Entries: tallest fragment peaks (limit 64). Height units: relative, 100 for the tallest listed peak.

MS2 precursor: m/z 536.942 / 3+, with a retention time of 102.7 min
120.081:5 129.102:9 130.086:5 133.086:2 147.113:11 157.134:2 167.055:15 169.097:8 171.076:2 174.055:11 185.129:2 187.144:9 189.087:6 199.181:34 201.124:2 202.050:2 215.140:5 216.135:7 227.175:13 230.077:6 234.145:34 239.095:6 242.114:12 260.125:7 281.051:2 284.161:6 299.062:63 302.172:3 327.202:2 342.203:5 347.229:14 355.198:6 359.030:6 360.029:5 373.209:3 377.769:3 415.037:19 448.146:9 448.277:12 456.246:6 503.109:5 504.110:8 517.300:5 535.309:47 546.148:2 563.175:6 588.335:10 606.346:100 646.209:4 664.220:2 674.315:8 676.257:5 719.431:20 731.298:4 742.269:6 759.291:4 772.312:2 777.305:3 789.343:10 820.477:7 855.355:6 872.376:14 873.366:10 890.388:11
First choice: LLDNW[+31.9898]DTLASTLSK
Confidence: 90%
Modifications: dioxidation on W5
Theoretical neutral mass: 1607.8043 Da
Matched intensity: 70%
Bonds covered: 12 of 13
Taxon: Bos taurus
Precursor neutral mass: 1607.804 Da
Order taken from the database: none
Matched peaks:
120.081 5 none
129.102 9 y1-H2O
130.086 5 y1-NH3
133.086 2 none
147.113 11 y1
157.134 2 LA-CO internal
167.055 15 none
169.097 8 none
171.076 2 ST-H2O internal
174.055 11 none
185.129 2 LA internal
187.144 9 TL-CO internal
189.087 6 ST internal
199.181 34 a2
201.124 2 LS internal
202.050 2 none
215.140 5 TL internal
216.135 7 y2-H2O
227.175 13 b2
230.077 6 DN internal
234.145 34 y2
239.095 6 none
242.114 12 AST-H2O internal
260.125 7 AST internal
281.051 2 none
284.161 6 STL-H2O internal
299.062 63 none
302.172 3 STL internal
327.202 2 none
342.203 5 b3
347.229 14 y3
355.198 6 none
359.030 6 none
360.029 5 none
373.209 3 TLAS internal
377.769 3 none
415.037 19 none
448.146 9 DNW[+31.9898] internal
448.277 12 y4
456.246 6 b4
503.109 5 none
504.110 8 none
517.300 5 y5-H2O
535.309 47 y5
546.148 2 none
563.175 6 DNW[+31.9898]D internal
588.335 10 y6-H2O
606.346 100 y6
646.209 4 none
664.220 2 none
674.315 8 b5
676.257 5 none
719.431 20 y7
731.298 4 none
742.269 6 none
759.291 4 none
772.312 2 b6-NH3
777.305 3 none
789.343 10 b6
820.477 7 y8
855.355 6 none
872.376 14 b7-H2O
873.366 10 b7-NH3
890.388 11 b7

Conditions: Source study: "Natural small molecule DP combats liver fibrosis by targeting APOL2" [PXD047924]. Organism of origin: Homo sapiens. The proteins underwent trypsin digestion. Acquired on Q Exactive with HCD.